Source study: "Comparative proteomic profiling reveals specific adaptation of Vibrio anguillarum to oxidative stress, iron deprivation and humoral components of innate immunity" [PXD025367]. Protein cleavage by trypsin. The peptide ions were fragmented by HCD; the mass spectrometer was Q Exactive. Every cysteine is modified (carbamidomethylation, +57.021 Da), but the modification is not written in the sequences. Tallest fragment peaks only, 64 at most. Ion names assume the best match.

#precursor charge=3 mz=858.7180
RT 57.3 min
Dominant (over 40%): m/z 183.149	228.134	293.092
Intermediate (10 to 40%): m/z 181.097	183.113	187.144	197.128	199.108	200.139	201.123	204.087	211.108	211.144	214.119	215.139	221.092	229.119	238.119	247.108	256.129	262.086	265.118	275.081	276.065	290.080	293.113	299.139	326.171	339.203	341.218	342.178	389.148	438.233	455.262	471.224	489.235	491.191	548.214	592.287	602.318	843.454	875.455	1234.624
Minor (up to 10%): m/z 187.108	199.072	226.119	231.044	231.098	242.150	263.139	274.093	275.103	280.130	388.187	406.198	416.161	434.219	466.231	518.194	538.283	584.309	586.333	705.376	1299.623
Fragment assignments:
ion	m/z
int TGP-H2O	238.119
int TGP	256.129
a2	265.118
y2-H2O	275.081
b2-H2O	275.103
y2-NH3	276.065
y2	293.092
b2	293.113
int PLD	326.171
b3-H2O	388.187
int CEV	389.148
b3	406.198
int GPTC	416.161
b4-H2O	489.235
y4	491.191
int CEVE	518.194
y5	548.214
b5-H2O	602.318
ID: EYLTLCEVEVYGSPLDGTGPTCN
ID confidence: about even
Precursor neutral mass: 2573.132 Da